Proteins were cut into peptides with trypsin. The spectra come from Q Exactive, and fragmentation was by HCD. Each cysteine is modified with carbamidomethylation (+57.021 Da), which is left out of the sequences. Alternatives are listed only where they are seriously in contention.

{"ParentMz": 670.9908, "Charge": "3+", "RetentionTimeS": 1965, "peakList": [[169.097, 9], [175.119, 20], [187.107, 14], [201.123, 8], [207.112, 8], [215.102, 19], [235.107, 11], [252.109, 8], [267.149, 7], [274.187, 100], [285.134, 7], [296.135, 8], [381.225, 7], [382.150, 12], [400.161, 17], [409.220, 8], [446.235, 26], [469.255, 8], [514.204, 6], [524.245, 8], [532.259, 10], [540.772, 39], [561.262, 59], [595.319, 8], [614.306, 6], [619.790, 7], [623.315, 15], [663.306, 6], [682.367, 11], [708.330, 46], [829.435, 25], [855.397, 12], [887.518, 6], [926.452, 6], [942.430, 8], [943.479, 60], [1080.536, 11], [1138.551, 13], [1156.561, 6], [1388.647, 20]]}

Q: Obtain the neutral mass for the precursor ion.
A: 2009.951 Da, the result of (m/z minus 1.00728) times 3.

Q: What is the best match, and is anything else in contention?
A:
- VDISAHPFTTSFFN(deam)GDVR: 99%

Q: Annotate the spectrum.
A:
175.119 → y1
187.107 → a2
201.123 → internal-IS
207.112 → internal-SF-CO
215.102 → b2
235.107 → internal-SF
274.187 → y2
296.135 → internal-SAH
409.220 → internal-ISAH
446.235 → y4
561.262 → y5
595.319 → a6
623.315 → b6
708.330 → y6
855.397 → y7
942.430 → y8
1138.551 → b11-H2O
1156.561 → b11
1388.647 → y12

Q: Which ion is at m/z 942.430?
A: The ion y8 accounts for m/z 942.430: the last 8 residues (SFFNGDVR), charge 1+.